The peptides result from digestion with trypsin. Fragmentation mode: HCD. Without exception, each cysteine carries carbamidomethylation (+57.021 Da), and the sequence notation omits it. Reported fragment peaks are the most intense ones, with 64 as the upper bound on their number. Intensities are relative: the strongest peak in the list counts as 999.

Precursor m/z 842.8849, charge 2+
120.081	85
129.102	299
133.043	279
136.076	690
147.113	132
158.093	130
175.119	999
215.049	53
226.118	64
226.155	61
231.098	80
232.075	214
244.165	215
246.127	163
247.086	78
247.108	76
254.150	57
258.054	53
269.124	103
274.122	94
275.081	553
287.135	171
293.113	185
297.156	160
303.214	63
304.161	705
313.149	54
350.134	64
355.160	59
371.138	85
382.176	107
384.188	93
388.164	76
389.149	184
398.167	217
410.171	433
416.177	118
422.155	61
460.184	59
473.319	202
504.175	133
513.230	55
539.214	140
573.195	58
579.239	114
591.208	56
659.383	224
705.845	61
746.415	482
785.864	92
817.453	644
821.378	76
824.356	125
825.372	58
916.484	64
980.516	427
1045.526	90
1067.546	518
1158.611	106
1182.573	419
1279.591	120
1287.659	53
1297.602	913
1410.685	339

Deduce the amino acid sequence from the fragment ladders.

The neutral mass calculated from the precursor m/z 842.8849 and charge 2+ is 1683.755 Da.

y series, C-terminal end first, starting from the mass of water plus a proton (19.018):
y1 175.119: +156.101 = R
y2 303.214: +128.095 = K
y4 473.319: +170.105 = maybe A + V, or G + L/I; order not shown
y? 659.383: +186.064 = maybe W, or A + D, or E + G; order not shown
y? 746.415: +87.032 = S
y? 817.453: +71.038 = A
y? 980.516: +163.063 = Y
y? 1067.546: +87.030 = S
y? 1182.573: +115.027 = D
y? 1297.602: +115.029 = D
y? 1410.685: +113.083 = L/I
Final y -> MH+: 274.08 = maybe C(+57.02) + N; order not shown

Reading from the N-terminal end, the b series starts at a proton (1.007):
b2 275.081: +274.074 = maybe C(+57.02) + N; order not shown
b3 388.164: +113.083 = L/I

These steps get as far as <gap 274.074>LDDSYAS<gap 186.064><gap 170.105>KR, leaving the gaps open. L stands for leucine or isoleucine, which have the same mass.

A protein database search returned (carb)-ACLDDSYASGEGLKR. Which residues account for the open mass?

274.074: (carb)-AC(cam), 274.074 by calculation
186.064: GE, 186.064 by calculation
170.105: GL, 170.106 by calculation
Its calculated mass is 1683.752 Da, and the precursor gives 1683.755.

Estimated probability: 0.99
Peak assignments: 133.043 C(cam) immonium, 136.076 Y immonium, 158.093 y1-NH3, 175.119 y1, 246.127 internal CL-CO, 247.086 a2, 274.122 internal CL, 275.081 b2, 303.214 y2, 388.164 b3, 389.149 internal CLD, 473.319 y4, 504.175 internal CLDD, 659.383 y6, 705.845 y13++, 746.415 y7, 785.864 y14++, 817.453 y8, 980.516 y9, 1067.546 y10, 1182.573 y11, 1279.591 y12-H2O, 1297.602 y12, 1410.685 y13